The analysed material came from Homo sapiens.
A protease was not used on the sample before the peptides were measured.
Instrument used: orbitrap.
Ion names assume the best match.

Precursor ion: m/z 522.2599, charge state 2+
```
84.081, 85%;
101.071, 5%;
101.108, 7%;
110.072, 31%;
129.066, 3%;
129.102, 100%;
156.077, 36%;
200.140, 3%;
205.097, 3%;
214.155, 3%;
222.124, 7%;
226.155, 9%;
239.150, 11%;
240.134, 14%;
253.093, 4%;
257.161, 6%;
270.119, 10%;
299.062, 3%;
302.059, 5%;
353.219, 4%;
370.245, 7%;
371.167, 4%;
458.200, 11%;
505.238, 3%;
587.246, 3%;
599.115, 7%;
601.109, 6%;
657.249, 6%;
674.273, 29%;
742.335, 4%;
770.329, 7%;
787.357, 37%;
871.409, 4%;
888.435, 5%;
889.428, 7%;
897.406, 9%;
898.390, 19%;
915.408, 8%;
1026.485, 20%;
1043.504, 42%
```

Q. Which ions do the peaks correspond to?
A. 84.08 immonium K-17, 1043.50 parent, 787.36 y7, 156.08 y1, 110.07 immonium H, 674.27 y6, 898.39 y8-17, 240.13 b2-17, 239.15 b2-18, 458.20 y4, 270.12 y2, 897.41 y8-18, 915.41 y8, 770.33 y7-17, 101.11 a1, 370.25 b3, 657.25 y6-17, 257.16 b2, 888.44 b8, 101.07 immonium Q, 353.22 b3-17, 253.09 y2-17, 871.41 b8-17, 371.17 y3, 587.25 y5

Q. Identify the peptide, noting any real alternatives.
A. KQISESTNH - 99%